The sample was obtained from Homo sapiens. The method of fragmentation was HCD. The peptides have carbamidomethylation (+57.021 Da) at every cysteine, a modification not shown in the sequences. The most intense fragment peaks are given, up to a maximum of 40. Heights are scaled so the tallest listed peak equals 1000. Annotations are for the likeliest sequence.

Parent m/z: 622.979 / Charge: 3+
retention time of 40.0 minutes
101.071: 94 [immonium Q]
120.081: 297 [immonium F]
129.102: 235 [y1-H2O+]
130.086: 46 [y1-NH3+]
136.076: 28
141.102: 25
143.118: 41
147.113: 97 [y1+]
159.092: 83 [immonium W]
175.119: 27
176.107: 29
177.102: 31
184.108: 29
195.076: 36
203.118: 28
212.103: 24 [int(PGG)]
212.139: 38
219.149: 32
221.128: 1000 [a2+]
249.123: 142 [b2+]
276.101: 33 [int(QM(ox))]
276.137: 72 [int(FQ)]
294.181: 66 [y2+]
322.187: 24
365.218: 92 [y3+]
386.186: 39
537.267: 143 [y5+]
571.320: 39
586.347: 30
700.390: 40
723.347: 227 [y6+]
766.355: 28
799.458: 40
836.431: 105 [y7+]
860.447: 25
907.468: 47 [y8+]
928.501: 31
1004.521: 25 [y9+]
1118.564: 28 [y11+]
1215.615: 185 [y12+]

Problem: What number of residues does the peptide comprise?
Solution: Its length is 17 residues.

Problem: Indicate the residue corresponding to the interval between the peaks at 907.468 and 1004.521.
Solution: Peak-to-peak difference 97.053; matches proline (P), residue mass 97.053.

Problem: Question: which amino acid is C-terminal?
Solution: Lysine, written K.

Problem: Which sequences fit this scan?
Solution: {"TFQM(ox)KPGGPALWGDAFK": "99%"}

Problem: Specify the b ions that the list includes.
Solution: b2.

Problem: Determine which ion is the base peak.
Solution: The peak at m/z 221.128 is a2+: the first 2 residues (TF), charge 1+, minus CO.

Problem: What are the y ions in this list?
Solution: y1, y2, y3, y5, y6, y7, y8, y9, y11 and y12.

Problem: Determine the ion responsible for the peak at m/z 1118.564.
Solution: The signal at m/z 1118.564 corresponds to y11+, namely the last 11 residues (GGPALWGDAFK), charge 1+.